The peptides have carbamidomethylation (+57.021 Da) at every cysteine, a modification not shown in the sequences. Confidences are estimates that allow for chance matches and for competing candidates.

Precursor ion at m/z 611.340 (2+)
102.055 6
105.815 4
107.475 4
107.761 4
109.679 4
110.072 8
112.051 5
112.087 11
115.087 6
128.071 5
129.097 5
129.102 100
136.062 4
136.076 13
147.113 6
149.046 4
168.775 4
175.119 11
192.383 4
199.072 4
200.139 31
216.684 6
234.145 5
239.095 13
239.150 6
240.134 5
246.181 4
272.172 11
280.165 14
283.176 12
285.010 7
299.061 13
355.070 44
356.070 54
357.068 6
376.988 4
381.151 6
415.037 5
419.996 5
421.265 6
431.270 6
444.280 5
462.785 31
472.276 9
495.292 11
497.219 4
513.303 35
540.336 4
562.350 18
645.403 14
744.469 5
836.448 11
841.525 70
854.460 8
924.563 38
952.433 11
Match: AKT[Phospho]PVTLKQR - 99%
PTMs: phosphorylation on T3 | Formula: C50H93N16O17P | Theoretical neutral mass: 1220.6642 Da | Matched intensity: 35% | Protein: Lamina-associated polypeptide 2, isoforms beta/gamma (TMPO, P42167) | Precursor neutral mass: 1220.665 Da | Residues the ladder does not order: A1-K2, T6-L7, K8-Q9
Identified fragments:
- 175.119: y1
- 431.270: y3
- 645.403: y5
- 744.469: y6
- 841.525: y7
- 421.265: y7^2
- 200.139: b2
- 381.151: b3
- 924.563: y8-H3PO4
- 462.785: y8-H3PO4^2
- 283.176: b3-H3PO4
- 562.350: parent-H3PO4^2
- 112.087: imm(R-NH3)

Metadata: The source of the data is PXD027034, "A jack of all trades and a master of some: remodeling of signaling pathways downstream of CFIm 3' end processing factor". organism=Homo sapiens. Conditions of this sample: material: cultured cells (cell line). Instrument of acquisition: Q Exactive HF.